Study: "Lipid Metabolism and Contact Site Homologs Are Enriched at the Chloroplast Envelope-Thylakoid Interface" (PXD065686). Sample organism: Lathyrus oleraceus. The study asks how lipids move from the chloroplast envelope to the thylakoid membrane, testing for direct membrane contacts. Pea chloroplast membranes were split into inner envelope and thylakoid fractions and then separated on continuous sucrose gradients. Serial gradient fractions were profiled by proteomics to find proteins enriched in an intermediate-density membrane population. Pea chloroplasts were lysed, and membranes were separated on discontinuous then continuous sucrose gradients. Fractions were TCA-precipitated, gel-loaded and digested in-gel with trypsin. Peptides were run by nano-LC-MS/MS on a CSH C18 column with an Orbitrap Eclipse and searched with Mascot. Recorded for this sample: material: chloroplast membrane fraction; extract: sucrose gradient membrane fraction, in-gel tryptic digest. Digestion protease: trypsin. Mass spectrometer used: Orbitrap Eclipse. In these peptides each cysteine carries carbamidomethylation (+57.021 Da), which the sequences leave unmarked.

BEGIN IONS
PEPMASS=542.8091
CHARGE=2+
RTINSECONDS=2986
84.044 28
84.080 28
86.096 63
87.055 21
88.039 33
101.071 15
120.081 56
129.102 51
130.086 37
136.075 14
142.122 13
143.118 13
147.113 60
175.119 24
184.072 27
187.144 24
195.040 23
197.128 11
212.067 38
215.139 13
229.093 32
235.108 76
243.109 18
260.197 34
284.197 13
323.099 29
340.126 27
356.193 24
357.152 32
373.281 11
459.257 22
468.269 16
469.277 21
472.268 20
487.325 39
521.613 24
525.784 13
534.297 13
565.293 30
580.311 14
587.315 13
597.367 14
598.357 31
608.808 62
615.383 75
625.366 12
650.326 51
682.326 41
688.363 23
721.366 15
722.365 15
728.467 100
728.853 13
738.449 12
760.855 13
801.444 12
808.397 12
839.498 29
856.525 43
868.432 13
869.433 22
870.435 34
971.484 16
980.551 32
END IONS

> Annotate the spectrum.
147.11 = y1 +K, 260.20 = y2 +I, 373.28 = y3 +L, 487.33 = y4 +N, 615.38 = y5 +Q, 728.47 = y6 +L, 856.53 = y7 +Q, 229.09 = b2 +NN, 357.15 = b3 +Q, 129.10 = y1-H2O, 130.09 = y1-NH3, 598.36 = y5-NH3, 839.50 = y7-NH3, 212.07 = b2-NH3, 340.13 = b3-NH3, 808.40 = b7-NH3, 87.06 = a1, 534.30 = parent-NH3++, 356.19 = internal-NQL, 469.28 = internal-LQNL, 84.04 = imm Q-NH3, 84.08 = imm K-NH3, 86.10 = imm L/I, 101.07 = imm Q

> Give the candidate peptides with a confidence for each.
- NNQLQNLIK 99%

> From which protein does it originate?
Strictosidine synthase conserved region domain-containing protein (KIW84_013723, A0A9D5GY75, Pisum sativum), residues 57 to 65.

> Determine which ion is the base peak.
m/z 728.467: y6, the last 6 residues (LQNLIK), charge 1+.